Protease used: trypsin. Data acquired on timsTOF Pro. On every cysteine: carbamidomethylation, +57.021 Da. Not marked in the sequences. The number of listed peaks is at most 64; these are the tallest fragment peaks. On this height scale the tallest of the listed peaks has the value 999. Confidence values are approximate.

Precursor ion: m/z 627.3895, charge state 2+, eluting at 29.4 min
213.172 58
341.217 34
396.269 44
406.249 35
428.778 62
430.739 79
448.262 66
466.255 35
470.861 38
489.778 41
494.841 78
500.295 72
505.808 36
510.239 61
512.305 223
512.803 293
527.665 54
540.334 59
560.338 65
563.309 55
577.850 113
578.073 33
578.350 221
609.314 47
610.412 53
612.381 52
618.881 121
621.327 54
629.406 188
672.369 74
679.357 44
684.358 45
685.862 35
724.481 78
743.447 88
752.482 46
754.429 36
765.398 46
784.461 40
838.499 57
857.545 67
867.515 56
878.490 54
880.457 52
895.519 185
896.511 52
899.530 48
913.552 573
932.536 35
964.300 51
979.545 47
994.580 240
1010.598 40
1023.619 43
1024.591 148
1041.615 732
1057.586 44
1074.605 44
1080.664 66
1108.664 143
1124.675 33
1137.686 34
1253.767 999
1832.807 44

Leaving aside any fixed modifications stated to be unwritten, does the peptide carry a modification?
Modifications to report: none.

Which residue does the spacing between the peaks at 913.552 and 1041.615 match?
Taking the difference yields 128.063, in agreement with glutamine (Q), residue mass 128.059.

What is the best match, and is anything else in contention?
VLQGNLGRGVIK (confidence 0.99)

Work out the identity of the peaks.
b3: 341.217
y8++: 428.778
b9++: 448.262
y10-NH3++: 512.803
y11++: 577.850
y6-NH3: 612.381
prec-NH3++: 618.881
y6: 629.406
b8: 838.499
a9: 867.515
b9-NH3: 878.490
b9: 895.519
y9: 913.552
b10: 994.580
y10-NH3: 1024.591
y10: 1041.615
y11-NH3: 1137.686
prec: 1253.767

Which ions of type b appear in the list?
b3, b8, b9 and b10.